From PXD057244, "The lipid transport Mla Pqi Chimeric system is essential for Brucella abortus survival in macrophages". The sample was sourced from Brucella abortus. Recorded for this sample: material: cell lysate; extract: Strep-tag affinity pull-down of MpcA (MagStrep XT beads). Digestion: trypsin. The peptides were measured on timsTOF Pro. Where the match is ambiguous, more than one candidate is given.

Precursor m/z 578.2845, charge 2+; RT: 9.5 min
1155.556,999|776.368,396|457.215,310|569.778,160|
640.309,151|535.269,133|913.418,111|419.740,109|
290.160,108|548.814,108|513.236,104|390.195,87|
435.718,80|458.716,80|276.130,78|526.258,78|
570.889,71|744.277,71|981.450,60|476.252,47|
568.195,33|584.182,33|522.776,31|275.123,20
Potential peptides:
#1 IEHHYSVDR [0.98]
Modified residues: none; Theoretical neutral mass: 1154.5469 Da; Cleavages seen: 4 of 8; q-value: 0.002; Taxon: Brucella abortus; Residues the ladder does not order: I1-E2, H4-Y5, S6-D8
Annotation: y(4) (476.25), y(6) (776.37), y(7) (913.42), y(7)++ (457.22), b(8) (981.45), p-NH3++ (569.78), p (1155.56)